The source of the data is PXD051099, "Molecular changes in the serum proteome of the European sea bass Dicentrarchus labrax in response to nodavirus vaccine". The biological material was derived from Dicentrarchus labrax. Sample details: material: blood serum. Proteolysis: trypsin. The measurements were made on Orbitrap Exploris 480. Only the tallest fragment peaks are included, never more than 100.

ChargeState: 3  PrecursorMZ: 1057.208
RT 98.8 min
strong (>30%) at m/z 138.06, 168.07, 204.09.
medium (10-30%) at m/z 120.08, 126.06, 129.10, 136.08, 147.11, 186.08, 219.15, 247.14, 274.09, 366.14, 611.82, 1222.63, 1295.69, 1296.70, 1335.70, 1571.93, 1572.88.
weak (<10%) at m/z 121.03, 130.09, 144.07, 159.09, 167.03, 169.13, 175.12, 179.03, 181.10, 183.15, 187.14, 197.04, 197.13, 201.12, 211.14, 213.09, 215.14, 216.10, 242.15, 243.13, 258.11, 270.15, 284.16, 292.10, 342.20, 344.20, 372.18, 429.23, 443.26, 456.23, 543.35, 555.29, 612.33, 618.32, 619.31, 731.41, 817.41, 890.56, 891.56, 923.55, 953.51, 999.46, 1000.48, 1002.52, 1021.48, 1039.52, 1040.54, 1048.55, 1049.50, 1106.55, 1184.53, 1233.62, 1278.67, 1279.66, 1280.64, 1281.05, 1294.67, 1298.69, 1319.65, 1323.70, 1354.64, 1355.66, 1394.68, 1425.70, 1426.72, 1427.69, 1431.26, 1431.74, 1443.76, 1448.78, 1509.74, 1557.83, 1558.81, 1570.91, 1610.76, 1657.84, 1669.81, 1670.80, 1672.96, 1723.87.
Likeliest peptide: QELQEALTSM(ox)GLGSLFLGPDLSGISDHPLK
How sure: 60%
Alternative assignments: none found
Assignments:
147.11  y1
953.51  y9
1278.67  y12
1335.70  y13
1448.78  y14
258.11  b2
129.10  y1-H2O
130.09  y1-NH3
1431.74  y14-NH3
1657.84  b16-CH4SO
120.08  Imm-F